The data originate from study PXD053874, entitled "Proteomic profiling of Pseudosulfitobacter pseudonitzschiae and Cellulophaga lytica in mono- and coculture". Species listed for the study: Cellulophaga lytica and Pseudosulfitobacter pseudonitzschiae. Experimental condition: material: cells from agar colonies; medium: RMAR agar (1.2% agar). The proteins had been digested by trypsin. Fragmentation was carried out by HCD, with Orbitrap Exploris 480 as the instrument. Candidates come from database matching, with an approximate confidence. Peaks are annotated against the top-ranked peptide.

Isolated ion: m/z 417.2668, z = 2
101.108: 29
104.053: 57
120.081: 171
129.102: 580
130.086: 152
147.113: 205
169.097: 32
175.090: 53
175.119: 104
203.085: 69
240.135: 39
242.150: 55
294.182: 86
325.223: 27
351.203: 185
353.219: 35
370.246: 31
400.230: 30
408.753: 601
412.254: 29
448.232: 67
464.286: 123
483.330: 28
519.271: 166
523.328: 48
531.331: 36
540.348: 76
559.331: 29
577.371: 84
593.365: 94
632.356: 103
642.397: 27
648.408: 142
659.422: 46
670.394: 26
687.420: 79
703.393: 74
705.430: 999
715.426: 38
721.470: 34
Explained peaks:
m/z 147.11: y1+
m/z 294.18: y2+
m/z 351.20: y3+
m/z 464.29: y4+
m/z 577.37: y5+
m/z 648.41: y6+
m/z 705.43: y7+
m/z 353.22: y7++
m/z 370.25: b4+
m/z 483.33: b5+
m/z 540.35: b6+
m/z 687.42: b7+
m/z 129.10: y1-H2O+
m/z 130.09: y1-NH3+
m/z 169.10: b2-NH3+
m/z 240.14: b3-NH3+
m/z 523.33: b6-NH3+
m/z 670.39: b7-NH3+
m/z 101.11: a1+
m/z 659.42: a7+
m/z 408.75: precursor-NH3++
m/z 242.15: internal GAL
m/z 120.08: imm F
Candidate peptides:
1) KGALLGFK (99%)
Mods: none; Chemical formula: C40H68N10O9; Calculated mass: 832.5171 Da; Error: +2.4 ppm; Intensity explained: 79%; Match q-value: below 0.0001; Protein match: Dipeptidyl carboxypeptidase (Celly_2846, F0RBL3); Residues the ladder does not order: none
Further peaks fit a co-eluting peptide: MAIAAAMR/2 at m/z 417.72, with y1+ 175.12, b2+ 203.09, y4+ 448.23, y5+ 519.27, y6+ 632.36, y7+ 703.39